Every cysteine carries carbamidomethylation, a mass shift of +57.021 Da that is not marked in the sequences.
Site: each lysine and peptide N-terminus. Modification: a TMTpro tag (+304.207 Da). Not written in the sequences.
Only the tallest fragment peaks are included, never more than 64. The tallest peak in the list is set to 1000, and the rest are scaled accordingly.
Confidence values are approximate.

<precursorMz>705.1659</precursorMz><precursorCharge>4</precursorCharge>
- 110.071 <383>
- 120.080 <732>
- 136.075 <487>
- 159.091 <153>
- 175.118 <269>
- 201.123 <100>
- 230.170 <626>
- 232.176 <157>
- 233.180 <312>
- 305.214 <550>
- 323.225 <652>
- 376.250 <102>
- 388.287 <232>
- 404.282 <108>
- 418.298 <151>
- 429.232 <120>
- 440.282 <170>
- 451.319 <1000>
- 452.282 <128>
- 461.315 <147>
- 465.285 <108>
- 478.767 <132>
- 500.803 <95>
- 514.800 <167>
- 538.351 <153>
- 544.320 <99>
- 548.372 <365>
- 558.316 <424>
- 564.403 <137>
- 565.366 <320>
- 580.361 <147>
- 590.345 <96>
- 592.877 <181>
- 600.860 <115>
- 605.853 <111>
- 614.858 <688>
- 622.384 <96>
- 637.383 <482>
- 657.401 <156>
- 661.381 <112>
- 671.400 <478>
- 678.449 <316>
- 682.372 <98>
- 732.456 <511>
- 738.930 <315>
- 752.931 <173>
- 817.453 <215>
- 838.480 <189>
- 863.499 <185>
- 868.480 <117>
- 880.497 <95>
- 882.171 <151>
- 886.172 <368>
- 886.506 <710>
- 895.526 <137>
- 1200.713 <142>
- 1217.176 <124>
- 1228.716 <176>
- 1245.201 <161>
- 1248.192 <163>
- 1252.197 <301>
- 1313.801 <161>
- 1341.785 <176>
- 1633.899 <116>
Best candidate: no confident match

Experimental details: In terms of species, the sample is from Homo sapiens. Cleaved with trypsin. MS instrument: Orbitrap Exploris 480 | fragmentation: HCD.